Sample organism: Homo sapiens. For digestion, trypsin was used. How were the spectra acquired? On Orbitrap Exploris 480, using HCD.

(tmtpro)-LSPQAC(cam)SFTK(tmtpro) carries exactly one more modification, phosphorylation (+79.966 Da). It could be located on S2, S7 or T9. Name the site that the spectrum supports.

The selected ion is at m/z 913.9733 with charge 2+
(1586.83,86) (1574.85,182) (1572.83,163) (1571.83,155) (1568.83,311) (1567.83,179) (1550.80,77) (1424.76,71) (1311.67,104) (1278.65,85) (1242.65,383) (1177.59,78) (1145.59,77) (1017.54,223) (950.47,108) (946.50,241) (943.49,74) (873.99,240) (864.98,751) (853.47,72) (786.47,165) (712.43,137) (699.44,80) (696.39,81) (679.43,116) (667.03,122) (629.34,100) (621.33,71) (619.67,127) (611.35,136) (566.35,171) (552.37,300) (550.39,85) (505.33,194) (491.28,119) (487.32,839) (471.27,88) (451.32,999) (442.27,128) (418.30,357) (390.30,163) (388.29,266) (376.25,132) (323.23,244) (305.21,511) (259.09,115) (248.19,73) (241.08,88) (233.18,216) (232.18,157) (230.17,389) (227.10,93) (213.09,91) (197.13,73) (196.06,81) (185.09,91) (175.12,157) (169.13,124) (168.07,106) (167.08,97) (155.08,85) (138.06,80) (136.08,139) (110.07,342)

S2 is the modified position, so the peptide reads (tmtpro)-LS(ph)PQAC(cam)SFTK(tmtpro). Compatible with y5 at 946.50, y6 at 1017.54 and y8 at 1242.65: S2. Not compatible: S7. Putting the modification on S2 matches y2 at 552.37, y5 at 946.50 and y8 at 1242.65; putting it on T9 does not.

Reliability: 99%
Assigned peaks:
ion	m/z
cleaved tag	305.21
a1	390.30
b1	418.30
y1	451.32
b2-98	487.32
y2	552.37
y3	699.44
b4-98	712.43
y4	786.47
precursor-98(2+)	864.98
y5	946.50
y6	1017.54
y7	1145.59
b8-98	1177.59
y8	1242.65
b9-98	1278.65
y9-98	1311.67